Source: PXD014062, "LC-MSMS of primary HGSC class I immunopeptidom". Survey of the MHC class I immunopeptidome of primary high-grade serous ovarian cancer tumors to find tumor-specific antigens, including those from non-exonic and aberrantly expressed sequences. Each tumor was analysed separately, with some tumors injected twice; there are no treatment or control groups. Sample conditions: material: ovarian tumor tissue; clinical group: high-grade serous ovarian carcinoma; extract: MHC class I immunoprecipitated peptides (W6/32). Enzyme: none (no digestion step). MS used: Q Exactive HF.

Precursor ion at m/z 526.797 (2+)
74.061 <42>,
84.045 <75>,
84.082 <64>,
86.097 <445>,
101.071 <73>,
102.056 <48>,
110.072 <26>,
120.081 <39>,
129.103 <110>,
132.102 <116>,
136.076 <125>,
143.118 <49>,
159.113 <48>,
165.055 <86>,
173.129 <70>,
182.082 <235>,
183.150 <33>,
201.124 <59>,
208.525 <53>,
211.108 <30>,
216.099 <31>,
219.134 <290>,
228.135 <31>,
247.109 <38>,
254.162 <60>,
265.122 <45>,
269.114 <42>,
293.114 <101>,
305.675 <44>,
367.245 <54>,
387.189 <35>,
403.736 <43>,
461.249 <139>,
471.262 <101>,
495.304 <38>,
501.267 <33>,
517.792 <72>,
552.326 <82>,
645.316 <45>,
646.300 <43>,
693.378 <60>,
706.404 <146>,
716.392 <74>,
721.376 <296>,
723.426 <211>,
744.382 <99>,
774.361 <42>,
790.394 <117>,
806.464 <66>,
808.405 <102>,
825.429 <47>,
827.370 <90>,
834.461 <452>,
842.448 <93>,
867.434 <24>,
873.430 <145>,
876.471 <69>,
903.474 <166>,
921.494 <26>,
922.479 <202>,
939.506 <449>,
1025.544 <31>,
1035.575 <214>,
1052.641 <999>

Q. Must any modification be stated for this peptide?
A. No reportable modification.

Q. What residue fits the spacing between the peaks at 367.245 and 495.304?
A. The gap is 128.059, which matches glutamine (Q), residue mass 128.059.

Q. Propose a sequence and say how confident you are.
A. LPRQGPGQSL (confident, 99%)

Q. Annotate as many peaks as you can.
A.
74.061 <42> [none],
84.045 <75> [Q-NH3 immonium],
84.082 <64> [none],
86.097 <445> [L/I immonium],
101.071 <73> [Q immonium],
102.056 <48> [none],
110.072 <26> [none],
120.081 <39> [none],
129.103 <110> [none],
132.102 <116> [y1+],
136.076 <125> [none],
143.118 <49> [none],
159.113 <48> [none],
165.055 <86> [none],
173.129 <70> [none],
182.082 <235> [none],
183.150 <33> [a2+],
201.124 <59> [y2-H2O+],
208.525 <53> [none],
211.108 <30> [none],
216.099 <31> [internal-QS],
219.134 <290> [y2+],
228.135 <31> [none],
247.109 <38> [none],
254.162 <60> [internal-PR],
265.122 <45> [none],
269.114 <42> [none],
293.114 <101> [none],
305.675 <44> [none],
367.245 <54> [b3+],
387.189 <35> [y4-NH3+],
403.736 <43> [none],
461.249 <139> [b9++],
471.262 <101> [none],
495.304 <38> [b4+],
501.267 <33> [y5+],
517.792 <72> [p-H2O++],
552.326 <82> [b5+],
645.316 <45> [none],
646.300 <43> [none],
693.378 <60> [none],
706.404 <146> [b7+],
716.392 <74> [none],
721.376 <296> [none],
723.426 <211> [none],
744.382 <99> [none],
774.361 <42> [none],
790.394 <117> [none],
806.464 <66> [a8+],
808.405 <102> [none],
825.429 <47> [y8-NH3+],
827.370 <90> [none],
834.461 <452> [b8+],
842.448 <93> [y8+],
867.434 <24> [none],
873.430 <145> [none],
876.471 <69> [none],
903.474 <166> [b9-H2O+],
921.494 <26> [b9+],
922.479 <202> [y9-NH3+],
939.506 <449> [y9+],
1025.544 <31> [none],
1035.575 <214> [none],
1052.641 <999> [none]

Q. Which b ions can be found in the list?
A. b3, b4, b5, b7, b8 and b9.